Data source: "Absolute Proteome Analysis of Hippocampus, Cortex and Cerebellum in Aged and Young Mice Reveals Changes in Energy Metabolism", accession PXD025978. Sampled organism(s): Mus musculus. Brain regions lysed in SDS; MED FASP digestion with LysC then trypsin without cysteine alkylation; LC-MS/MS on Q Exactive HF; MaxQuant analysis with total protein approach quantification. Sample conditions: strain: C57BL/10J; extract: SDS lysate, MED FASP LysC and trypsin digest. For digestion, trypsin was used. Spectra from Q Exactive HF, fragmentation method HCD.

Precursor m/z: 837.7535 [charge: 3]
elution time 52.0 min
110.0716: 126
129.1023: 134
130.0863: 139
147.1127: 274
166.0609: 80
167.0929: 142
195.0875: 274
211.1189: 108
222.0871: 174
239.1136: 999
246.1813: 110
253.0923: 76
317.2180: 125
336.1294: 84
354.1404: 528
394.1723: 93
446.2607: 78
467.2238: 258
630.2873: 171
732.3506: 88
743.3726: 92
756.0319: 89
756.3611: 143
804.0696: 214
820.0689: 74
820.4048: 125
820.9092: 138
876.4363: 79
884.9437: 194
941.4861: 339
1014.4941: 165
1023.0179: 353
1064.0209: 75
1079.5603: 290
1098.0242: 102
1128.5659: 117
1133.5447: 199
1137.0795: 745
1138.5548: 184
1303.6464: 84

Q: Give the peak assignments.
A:
mz,ion
147.1127,y1
246.1813,y2
317.2180,y3
446.2607,y4
1303.6464,y11
820.9092,y14²⁺
884.9437,y15²⁺
941.4861,y16²⁺
1023.0179,y17²⁺
1079.5603,y18²⁺
1137.0795,y19²⁺
804.0696,y20³⁺
239.1136,b2
354.1404,b3
467.2238,b4
630.2873,b5
743.3726,b6
1098.0242,b18²⁺
1133.5447,b19²⁺
129.1023,y1-H2O
130.0863,y1-NH3
876.4363,y15-NH3²⁺
1128.5659,y19-NH3²⁺
336.1294,b3-H2O
211.1189,a2
253.0923,internal-HD
110.0716,immonium H

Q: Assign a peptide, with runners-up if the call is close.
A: THDLYIQSHISENREEIEAVK (confident, 99%)